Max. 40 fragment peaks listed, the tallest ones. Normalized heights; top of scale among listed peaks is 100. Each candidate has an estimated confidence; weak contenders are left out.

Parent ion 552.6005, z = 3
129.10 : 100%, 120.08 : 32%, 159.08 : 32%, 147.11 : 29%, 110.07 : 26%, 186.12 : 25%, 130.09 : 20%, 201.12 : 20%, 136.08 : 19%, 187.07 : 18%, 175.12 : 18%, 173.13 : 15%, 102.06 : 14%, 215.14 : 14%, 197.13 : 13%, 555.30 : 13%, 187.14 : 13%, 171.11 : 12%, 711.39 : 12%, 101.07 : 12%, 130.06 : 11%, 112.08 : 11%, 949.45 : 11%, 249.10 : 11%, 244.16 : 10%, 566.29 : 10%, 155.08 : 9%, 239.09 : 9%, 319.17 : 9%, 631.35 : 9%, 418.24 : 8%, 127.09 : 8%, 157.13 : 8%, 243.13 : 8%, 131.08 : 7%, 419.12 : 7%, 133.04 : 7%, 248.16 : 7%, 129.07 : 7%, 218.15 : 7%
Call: DAISAGKNWM[Oxidation]FSNAK 90%
Mods: oxidation on M10
Chemical formula: C72H110N20O23S
Error: +1.4 ppm
Species: Homo sapiens
Residues whose order the peaks leave open: D1-A2, I3-M10, F11-N13
Peaks accounted for: {"y1-H2O": 129.10, "imm(F)": 120.08, "a2": 159.08, "y1": 147.11, "y1-NH3": 130.09, "y2-NH3": 201.12, "b2": 187.07, "y5": 566.29, "y2": 218.15}

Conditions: Sample origin: Homo sapiens. Recorded for this sample: material: peripheral blood mononuclear cells; treatment: untreated control; extract: nuclear proteins; method: Q Exactive LC-MS/MS. For digestion, trypsin was used. The fragmentation method was HCD.